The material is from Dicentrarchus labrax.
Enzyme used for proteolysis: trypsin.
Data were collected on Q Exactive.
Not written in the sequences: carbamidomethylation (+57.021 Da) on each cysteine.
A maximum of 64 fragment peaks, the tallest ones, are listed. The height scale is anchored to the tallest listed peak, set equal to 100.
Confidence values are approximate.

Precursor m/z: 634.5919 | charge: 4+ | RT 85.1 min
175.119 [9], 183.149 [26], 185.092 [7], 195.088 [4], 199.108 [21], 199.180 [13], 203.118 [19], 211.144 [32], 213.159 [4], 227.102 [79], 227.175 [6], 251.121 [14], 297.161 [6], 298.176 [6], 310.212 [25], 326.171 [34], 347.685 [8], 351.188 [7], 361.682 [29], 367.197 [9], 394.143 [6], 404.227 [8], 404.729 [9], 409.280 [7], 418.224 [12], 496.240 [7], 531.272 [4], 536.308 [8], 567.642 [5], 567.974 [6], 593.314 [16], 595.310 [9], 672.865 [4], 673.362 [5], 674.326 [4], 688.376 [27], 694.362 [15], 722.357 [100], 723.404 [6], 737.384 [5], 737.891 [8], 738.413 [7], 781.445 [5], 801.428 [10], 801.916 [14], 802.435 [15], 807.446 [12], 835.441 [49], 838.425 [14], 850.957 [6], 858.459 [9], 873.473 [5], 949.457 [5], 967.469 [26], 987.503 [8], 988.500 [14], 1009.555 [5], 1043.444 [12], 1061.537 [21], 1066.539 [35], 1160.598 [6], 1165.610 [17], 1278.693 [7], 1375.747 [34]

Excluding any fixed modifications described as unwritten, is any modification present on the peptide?
No.

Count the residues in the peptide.
22 amino acid residues.

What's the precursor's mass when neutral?
2534.338 Da, i.e. (m/z − 1.00728) × 4.

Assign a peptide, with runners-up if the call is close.
GHRIEEIPEVPLVVEDKVEGYK
Confidence in the match: very strong

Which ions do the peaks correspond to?
367.197: y3 +GYK
496.240: y4 +E
595.310: y5 +V
723.404: y6 +K
838.425: y7 +D
967.469: y8 +E
1066.539: y9 +V
1165.610: y10 +V
1278.693: y11 +L
1375.747: y12 +P
688.376: y12²⁺
802.435: y14²⁺ +EV
850.957: y15²⁺ +P
567.642: y15³⁺
195.088: b2 +GH
351.188: b3 +R
593.314: b5 +IE
297.161: b5²⁺
722.357: b6 +E
361.682: b6²⁺
835.441: b7 +I
418.224: b7²⁺
1061.537: b9 +PE
531.272: b9²⁺
1160.598: b10 +V
949.457: y8-H2O
694.362: a6
807.446: a7
183.149: int(IP-CO)
199.108: int(PE-CO)
211.144: int(IP)
213.159: int(LV)
227.102: int(PE)
310.212: int(VPL)
326.171: int(PEV)
409.280: int(VPLV)
536.308: int(PEVPL)
567.974: y15³⁺ iso1